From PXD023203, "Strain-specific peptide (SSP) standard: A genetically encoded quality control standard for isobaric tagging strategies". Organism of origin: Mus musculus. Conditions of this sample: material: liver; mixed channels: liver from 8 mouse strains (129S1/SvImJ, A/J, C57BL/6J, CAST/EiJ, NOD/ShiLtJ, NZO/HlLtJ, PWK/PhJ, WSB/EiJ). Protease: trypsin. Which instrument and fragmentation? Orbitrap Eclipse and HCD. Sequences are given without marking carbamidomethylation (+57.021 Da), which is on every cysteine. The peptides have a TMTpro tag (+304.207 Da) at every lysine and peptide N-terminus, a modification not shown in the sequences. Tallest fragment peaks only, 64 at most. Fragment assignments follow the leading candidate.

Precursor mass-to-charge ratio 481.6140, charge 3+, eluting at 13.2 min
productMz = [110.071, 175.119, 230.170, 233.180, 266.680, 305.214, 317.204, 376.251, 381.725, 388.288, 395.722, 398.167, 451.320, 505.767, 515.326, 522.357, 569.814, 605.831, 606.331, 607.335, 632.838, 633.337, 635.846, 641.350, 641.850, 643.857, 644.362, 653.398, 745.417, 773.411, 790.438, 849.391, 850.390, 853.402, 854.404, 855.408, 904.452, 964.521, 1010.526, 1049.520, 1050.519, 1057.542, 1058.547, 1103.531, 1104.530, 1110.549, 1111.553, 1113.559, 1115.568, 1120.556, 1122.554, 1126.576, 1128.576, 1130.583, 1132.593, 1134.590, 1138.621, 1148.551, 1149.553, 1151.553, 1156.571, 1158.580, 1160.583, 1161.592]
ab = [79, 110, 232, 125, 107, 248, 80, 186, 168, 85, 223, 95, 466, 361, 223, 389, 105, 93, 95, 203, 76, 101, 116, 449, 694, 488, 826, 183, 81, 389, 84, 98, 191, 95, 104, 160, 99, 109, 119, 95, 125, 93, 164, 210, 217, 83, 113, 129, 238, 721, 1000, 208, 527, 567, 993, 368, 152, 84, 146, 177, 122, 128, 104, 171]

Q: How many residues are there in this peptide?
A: The peptide is 7 residues long.

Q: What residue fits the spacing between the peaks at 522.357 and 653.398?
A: The spacing comes out at 131.041. That corresponds to methionine (M), residue mass 131.040.

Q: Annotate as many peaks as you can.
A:
451.320  y1
522.357  y2
653.398  y3
376.251  b1
266.680  b2^2+
790.438  b4
395.722  b4^2+
515.326  b2-NH3
773.411  b4-NH3
904.452  b5-NH3
305.214  whole tag

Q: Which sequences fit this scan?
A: AREEMAK
Probability correct: 99%

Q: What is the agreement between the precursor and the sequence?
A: By calculation the m/z is 481.6142, which means an error of -0.5 ppm.

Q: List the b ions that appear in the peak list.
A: b1, b2 and b4.

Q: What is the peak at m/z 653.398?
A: m/z 653.398 = y3; the last 3 residues (MAK), charge 1+.